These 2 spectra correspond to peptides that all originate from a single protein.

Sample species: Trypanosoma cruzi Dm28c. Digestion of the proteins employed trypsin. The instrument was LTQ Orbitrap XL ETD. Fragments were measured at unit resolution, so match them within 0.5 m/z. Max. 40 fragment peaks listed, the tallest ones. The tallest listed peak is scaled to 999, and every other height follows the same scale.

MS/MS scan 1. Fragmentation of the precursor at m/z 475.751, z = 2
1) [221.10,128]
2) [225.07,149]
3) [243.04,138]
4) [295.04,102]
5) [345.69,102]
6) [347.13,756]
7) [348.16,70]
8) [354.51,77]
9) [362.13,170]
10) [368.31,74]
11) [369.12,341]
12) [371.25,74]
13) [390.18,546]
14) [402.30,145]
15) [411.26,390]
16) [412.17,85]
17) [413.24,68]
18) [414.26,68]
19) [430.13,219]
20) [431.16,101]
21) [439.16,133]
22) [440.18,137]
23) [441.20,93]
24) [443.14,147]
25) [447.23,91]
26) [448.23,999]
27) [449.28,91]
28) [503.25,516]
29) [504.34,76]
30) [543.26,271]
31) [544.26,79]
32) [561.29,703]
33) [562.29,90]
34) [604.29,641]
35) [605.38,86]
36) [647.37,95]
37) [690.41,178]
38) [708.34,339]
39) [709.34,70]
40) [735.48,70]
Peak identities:
m/z 347.13: y3
m/z 448.23: y4
m/z 561.29: y5
m/z 708.34: y6
m/z 411.26: y7++
m/z 243.04: b2
m/z 390.18: b3
m/z 503.25: b4
m/z 604.29: b5
m/z 430.13: y4-H2O
m/z 543.26: y5-H2O
m/z 225.07: b2-H2O
m/z 362.13: a3
m/z 449.28: y4 isotope
m/z 504.34: b4 isotope
m/z 562.29: y5 isotope
m/z 605.38: b5 isotope
m/z 709.34: y6 isotope
Likeliest peptide: (+42.01)-SLFLTGDR
Est. probability: 99%

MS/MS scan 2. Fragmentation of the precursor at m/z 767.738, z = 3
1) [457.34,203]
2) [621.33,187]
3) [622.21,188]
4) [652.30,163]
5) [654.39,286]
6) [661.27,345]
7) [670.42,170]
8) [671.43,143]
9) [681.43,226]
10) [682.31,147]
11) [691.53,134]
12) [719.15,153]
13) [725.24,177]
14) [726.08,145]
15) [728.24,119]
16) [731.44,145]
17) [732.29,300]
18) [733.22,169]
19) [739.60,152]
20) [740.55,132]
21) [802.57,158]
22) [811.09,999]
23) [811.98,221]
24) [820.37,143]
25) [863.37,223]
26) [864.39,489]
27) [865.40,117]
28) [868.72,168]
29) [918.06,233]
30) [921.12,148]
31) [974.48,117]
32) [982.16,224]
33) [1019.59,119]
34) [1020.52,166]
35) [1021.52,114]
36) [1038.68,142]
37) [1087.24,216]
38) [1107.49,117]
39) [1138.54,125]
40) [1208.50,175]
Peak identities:
m/z 457.34: y4
m/z 820.37: y7
m/z 1138.54: y10
m/z 811.09: y15++
m/z 868.72: y16++
m/z 918.06: y17++
m/z 982.16: y18++
m/z 1038.68: y19++
m/z 1087.24: y20++
m/z 725.24: y20+++
m/z 681.43: b6
m/z 661.27: y12-H2O++ or y12-NH3++
Likeliest peptide: KPLQVDPNASIGNFTFDRGPK
Est. probability: 99%

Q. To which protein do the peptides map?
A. RNA helicase (TCDM_00573, V5BSE1).